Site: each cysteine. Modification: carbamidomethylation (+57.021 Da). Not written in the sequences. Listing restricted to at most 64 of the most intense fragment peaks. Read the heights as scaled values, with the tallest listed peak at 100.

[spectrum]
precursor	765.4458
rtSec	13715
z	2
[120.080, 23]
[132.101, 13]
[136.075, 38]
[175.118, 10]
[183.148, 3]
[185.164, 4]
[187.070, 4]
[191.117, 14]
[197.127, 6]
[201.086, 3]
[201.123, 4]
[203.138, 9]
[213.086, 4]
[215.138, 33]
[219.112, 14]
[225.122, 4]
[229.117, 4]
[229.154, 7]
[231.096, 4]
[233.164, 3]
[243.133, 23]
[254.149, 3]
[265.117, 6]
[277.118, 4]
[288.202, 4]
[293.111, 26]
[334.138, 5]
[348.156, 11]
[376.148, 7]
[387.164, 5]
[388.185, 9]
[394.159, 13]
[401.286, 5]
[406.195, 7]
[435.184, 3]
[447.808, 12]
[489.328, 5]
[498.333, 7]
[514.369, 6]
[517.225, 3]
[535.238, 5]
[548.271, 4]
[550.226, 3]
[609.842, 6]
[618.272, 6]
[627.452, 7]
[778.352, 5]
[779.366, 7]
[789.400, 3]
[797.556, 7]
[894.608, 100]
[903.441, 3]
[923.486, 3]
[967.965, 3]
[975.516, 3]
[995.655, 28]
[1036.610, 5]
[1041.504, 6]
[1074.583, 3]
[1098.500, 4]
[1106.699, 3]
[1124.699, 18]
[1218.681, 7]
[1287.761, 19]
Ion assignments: 175.118 = y1 +R; 288.202 = y2 +I; 401.286 = y3 +L; 514.369 = y4 +L; 627.452 = y5 +L; 797.556 = y7 +GL; 894.608 = y8 +P; 447.808 = y8^2; 995.655 = y9 +T; 498.333 = y9^2; 1124.699 = y10 +E; 1287.761 = y11 +Y; 243.133 = b2 +EI; 406.195 = b3 +Y; 535.238 = b4 +E; 903.441 = b8; 489.328 = y9-H2O^2; 225.122 = b2-H2O; 388.185 = b3-H2O; 517.225 = b4-H2O; 618.272 = b5-H2O; 215.138 = a2; 213.086 = int. ET-H2O; 231.096 = int. ET; 265.117 = int. YE-CO; 293.111 = int. YE; 376.148 = int. YET-H2O; 394.159 = int. YET; 136.075 = imm Y
Putative peptide: EIYETPGLLLLIR
Probability correct: 0.99
PTMs: none
Explained intensity: 67%
Backbone bonds with an ion: 10 of 12
Neutral mass: 1528.877 Da

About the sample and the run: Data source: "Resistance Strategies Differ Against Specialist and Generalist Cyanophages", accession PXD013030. Conditions of this sample: organism: Synechococcus; treatment: cyanophage infection. Digestion of the proteins employed trypsin. Measured on Q Exactive (HCD).